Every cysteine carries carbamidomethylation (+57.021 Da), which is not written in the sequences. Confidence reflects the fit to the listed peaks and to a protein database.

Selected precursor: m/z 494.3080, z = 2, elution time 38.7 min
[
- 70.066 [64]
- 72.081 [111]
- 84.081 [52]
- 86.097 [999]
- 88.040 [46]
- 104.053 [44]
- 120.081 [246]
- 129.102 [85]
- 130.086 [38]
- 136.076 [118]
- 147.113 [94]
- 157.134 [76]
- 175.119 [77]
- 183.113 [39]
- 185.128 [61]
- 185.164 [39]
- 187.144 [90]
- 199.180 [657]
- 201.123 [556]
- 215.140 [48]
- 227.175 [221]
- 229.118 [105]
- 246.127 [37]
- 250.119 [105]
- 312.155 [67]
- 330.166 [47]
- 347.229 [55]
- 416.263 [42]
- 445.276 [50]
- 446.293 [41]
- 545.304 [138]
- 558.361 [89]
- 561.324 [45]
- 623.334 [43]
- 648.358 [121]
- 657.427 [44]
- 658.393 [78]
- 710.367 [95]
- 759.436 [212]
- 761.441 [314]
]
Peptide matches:
  LILSDVTVK - 99%
Calculated mass: 986.6012 Da | Intensity explained: 64% | Bonds covered: 6 of 8 | Protein match: Ankyrin-2 (PSYICH_LOCUS9290, A0A9P0CU19) | Residues: 2587-2595 | Neutral mass: 986.601 Da
Matched peaks: 147.113 y1; 347.229 y3; 446.293 y4; 561.324 y5; 648.358 y6; 761.441 y7; 227.175 b2; 129.102 y1-H2O; 130.086 y1-NH3; 215.140 y4-NH3++; 199.180 a2; 183.113 internal LS-H2O; 201.123 internal LS; 72.081 Imm-V; 84.081 Imm-K-NH3; 86.097 Imm-L/I; 88.040 Imm-D
Another precursor seems to contribute: DITLEQIR [z=2] - 175.119 y1; 229.118 b2; 330.166 b3; 416.263 y3; 545.304 y4; 658.393 y5; 759.436 y6

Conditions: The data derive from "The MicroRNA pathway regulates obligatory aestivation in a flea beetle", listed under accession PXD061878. The sample was prepared from Psylliodes chrysocephalus. Experimental condition: material: whole body, adult females (pool of 4). The peptides result from digestion with trypsin. Spectra from Q Exactive, fragmentation method HCD.